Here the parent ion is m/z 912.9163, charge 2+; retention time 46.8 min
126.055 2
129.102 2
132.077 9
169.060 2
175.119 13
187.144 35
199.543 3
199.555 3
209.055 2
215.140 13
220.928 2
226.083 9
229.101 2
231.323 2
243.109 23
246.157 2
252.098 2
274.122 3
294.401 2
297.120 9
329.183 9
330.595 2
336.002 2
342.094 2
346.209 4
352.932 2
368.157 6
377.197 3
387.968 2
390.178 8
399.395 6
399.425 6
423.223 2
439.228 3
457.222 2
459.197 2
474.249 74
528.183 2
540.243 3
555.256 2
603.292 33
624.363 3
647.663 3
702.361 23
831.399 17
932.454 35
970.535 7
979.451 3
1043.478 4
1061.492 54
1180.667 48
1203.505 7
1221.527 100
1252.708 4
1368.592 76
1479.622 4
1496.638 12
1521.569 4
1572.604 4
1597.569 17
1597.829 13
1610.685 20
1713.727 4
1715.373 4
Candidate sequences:
#1 TINQFC(cam)ETEVEPMAR	confident
Mass error: -0.1 ppm
Share of listed intensity explained: 73%
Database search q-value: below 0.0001
Source protein: Ubiquitin thioesterase (A0A3Q0KJM6)
Peaks accounted for:
- 175.12: y1
- 187.14: a2
- 215.14: b2
- 229.10: internal-PM
- 243.11: internal-NQ
- 246.16: y2
- 329.18: b3
- 377.20: y3
- 390.18: internal-NQF
- 439.23: b4-H2O
- 457.22: y4-NH3
- 474.25: y4
- 603.29: y5
- 702.36: y6
- 831.40: y7
- 932.45: y8
- 1043.48: y9-H2O
- 1061.49: y9
- 1203.51: y10-H2O
- 1221.53: y10
- 1368.59: y11
- 1479.62: y12-NH3
- 1496.64: y12
- 1610.69: y13

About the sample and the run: The biological material was derived from Schistosoma mansoni. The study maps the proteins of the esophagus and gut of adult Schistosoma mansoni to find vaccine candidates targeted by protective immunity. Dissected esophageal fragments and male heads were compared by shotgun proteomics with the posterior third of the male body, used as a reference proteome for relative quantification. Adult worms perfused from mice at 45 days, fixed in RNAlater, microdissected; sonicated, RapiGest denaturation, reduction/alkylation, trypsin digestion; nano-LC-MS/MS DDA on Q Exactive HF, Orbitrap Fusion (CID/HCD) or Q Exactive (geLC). Peptides were produced with trypsin as the protease.